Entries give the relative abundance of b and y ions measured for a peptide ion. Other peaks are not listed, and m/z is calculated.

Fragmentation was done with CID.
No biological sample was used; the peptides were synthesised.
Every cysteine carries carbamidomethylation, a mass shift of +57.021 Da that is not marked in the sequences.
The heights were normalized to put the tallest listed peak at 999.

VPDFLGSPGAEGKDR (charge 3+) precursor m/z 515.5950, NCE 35
{197.128, 31} b2
{312.155, 31} b3
{415.212, 156} y8++
{458.728, 62} y9++
{459.224, 62} b4
{475.262, 62} y4
{487.239, 593} y10++
{543.781, 250} y11++
{572.308, 62} b5
{604.305, 31} y5
{617.315, 437} y12++
{675.342, 999} y6
{685.833, 62} b14++
{723.355, 593} y14++
{829.416, 31} y8

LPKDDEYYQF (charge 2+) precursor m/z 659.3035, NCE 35
{211.144, 30} b2
{294.145, 110} y2
{339.239, 20} b3
{431.203, 20} b7++
{454.266, 30} b4
{457.208, 110} y3
{512.735, 160} b8++
{554.235, 170} y8++
{569.293, 110} b5
{576.764, 999} b9++
{602.761, 230} y9++
{620.271, 60} y4
{698.336, 150} b6
{749.314, 40} y5
{861.399, 500} b7
{864.341, 10} y6
{979.368, 20} y7
{1024.462, 599} b8
{1107.463, 80} y8
{1152.521, 150} b9
{1204.516, 30} y9

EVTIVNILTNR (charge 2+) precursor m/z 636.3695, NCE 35
{229.118, 40} b2
{289.162, 140} y2
{308.692, 10} y5++
{330.166, 60} b3
{390.210, 759} y3
{415.248, 60} y7++
{443.250, 130} b4
{471.790, 50} y8++
{503.294, 759} y4
{522.314, 180} y9++
{542.318, 270} b5
{571.848, 80} y10++
{616.378, 270} y5
{656.361, 40} b6
{730.421, 999} y6
{769.445, 210} b7
{829.489, 939} y7
{882.529, 360} b8
{942.573, 150} y8
{983.577, 70} b9
{1043.621, 330} y9
{1097.620, 20} b10
{1142.689, 10} y10

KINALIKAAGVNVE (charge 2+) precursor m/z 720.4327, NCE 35
{242.186, 30} b2
{247.129, 60} y2
{356.229, 50} b3
{361.172, 80} y3
{391.268, 10} b7++
{394.219, 20} y8++
{426.787, 40} b8++
{427.266, 200} b4
{450.761, 20} y9++
{460.240, 40} y4
{462.305, 20} b9++
{490.816, 20} b10++
{507.303, 40} y10++
{517.262, 50} y5
{540.350, 559} b5
{542.822, 40} y11++
{588.299, 160} y6
{597.372, 370} b12++
{599.843, 30} y12++
{646.906, 949} b13++
{653.434, 999} b6
{656.385, 170} y13++
{659.336, 160} y7
{781.529, 210} b7
{787.431, 599} y8
{852.567, 240} b8
{900.515, 559} y9
{923.604, 480} b9
{980.625, 120} b10
{1013.599, 240} y10
{1079.693, 539} b11
{1084.636, 130} y11
{1193.736, 70} b12
{1198.679, 320} y12
{1292.805, 30} b13
{1311.763, 170} y13

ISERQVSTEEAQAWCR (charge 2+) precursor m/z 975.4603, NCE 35
{451.241, 25} b8++
{486.267, 114} b4
{515.762, 101} b9++
{521.229, 76} y3
{575.751, 25} y9++
{592.266, 114} y4
{614.326, 89} b5
{615.802, 25} b11++
{668.801, 63} y11++
{713.394, 101} b6
{715.350, 25} b13++
{720.325, 89} y5
{732.830, 38} y12++
{791.362, 455} y6
{800.426, 51} b7
{810.881, 999} y13++
{875.402, 63} y14++
{888.404, 594} b15++
{901.474, 101} b8
{918.918, 139} y15++
{920.404, 531} y7
{1030.516, 291} b9
{1049.447, 126} y8
{1150.495, 177} y9
{1159.559, 531} b10
{1230.596, 76} b11
{1237.527, 506} y10
{1336.595, 240} y11
{1358.655, 177} b12
{1429.692, 190} b13
{1464.654, 202} y12
{1615.771, 139} b14
{1775.802, 329} b15

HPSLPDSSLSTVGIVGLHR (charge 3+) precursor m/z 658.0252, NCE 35
{213.135, 12} y3++
{235.119, 244} b2
{241.645, 12} y4++
{291.180, 35} y5++
{312.178, 81} y2
{322.151, 12} b3
{347.722, 23} y6++
{376.232, 93} y7++
{411.193, 23} b8++
{425.262, 128} y3
{435.235, 46} b4
{467.735, 70} b9++
{476.290, 46} y9++
{482.283, 604} y4
{511.251, 46} b10++
{519.806, 58} y10++
{532.288, 23} b5
{561.775, 58} b11++
{576.348, 46} y11++
{581.352, 523} y5
{611.309, 35} b12++
{619.864, 35} y12++
{663.380, 58} y13++
{694.436, 163} y6
{696.362, 70} b14++
{720.894, 23} y14++
{734.347, 46} b7
{745.896, 35} b15++
{751.457, 987} y7
{769.420, 197} y15++
{774.407, 81} b16++
{821.379, 105} b8
{825.962, 209} y16++
{830.949, 58} b17++
{850.526, 186} y8
{869.478, 999} y17++
{899.478, 163} b18++
{918.005, 290} y18++
{934.463, 70} b9
{951.573, 93} y9
{1021.495, 35} b10
{1038.605, 93} y10
{1122.543, 35} b11
{1221.611, 23} b12
{1278.632, 46} b13